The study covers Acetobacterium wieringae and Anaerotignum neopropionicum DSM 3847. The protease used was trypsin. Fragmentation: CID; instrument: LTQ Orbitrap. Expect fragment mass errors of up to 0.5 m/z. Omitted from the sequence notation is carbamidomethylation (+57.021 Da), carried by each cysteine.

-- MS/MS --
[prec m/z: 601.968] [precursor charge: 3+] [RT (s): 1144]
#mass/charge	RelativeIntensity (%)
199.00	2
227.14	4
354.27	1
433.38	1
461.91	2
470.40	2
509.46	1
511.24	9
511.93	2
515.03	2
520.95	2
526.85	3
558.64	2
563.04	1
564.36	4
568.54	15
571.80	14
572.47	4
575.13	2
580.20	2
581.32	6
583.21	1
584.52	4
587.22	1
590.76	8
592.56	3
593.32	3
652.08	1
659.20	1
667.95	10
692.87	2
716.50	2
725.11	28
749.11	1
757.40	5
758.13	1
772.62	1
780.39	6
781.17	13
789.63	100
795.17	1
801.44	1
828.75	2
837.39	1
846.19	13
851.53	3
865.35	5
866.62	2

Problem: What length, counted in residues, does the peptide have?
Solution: 15 residues in total.

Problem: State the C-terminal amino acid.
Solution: It is arginine (R).

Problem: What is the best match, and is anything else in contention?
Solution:
1. ILENQANRPNFNAM[+15.9949]R, 0.99

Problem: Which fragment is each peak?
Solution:
865.35 y7
511.24 y8++
568.54 y9++
667.95 y11++
725.11 y12++
789.63 y13++
526.85 y13+++
846.19 y14++
564.36 y14+++
227.14 b2
780.39 y13-H2O++
781.17 y13-NH3++
581.32 b5-NH3

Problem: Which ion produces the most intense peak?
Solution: Ion: y13++. m/z: 789.63. Corresponds to the last 13 residues (ENQANRPNFNAMR), charge 2+.

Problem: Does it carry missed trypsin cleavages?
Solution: No missed cleavages.

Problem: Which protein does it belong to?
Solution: Ketol-acid reductoisomerase (NADP(+)) (ilvC, A0A136WBH6, Anaerotignum neopropionicum), residues 292 to 306.

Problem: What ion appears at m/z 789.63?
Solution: m/z 789.63 is due to y13++, that is, the last 13 residues (ENQANRPNFNAMR), charge 2+.